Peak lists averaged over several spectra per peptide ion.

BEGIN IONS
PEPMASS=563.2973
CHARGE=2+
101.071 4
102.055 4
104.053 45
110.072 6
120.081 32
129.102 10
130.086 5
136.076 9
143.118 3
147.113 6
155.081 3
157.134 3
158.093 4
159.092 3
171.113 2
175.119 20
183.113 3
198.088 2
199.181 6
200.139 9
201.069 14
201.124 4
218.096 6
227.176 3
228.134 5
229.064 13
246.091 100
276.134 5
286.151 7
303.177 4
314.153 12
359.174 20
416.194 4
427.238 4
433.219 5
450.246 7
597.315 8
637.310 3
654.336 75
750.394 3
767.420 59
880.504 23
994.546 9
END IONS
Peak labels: 175.12 (y1), 303.18 (y2), 450.25 (y3), 597.32 (y4), 654.34 (y5), 767.42 (y6), 880.50 (y7), 994.55 (y8), 246.09 (b2), 359.17 (b3), 158.09 (y1-NH3), 286.15 (y2-NH3), 433.22 (y3-NH3), 637.31 (y5-NH3), 750.39 (y6-NH3), 229.06 (b2-NH3), 218.10 (a2), 143.12 (int LG-CO), 171.11 (int LG), 199.18 (int IL-CO), 200.14 (int NI-CO), 227.18 (int IL), 228.13 (int NI), 276.13 (int FQ), 101.07 (imm. Q), 104.05 (imm. M), 120.08 (imm. F)
Peptide call: MNILGFFQR (very high, 99%)
Molecular formula: C52H80N14O12S
Matched intensity: 84%
From protein: PTS system N-acetylglucosamine-specific EIICBA component (nagE, P09323)
Taxon: Escherichia coli

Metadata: Sample from Escherichia coli. Tandem mass spectra were obtained by HCD.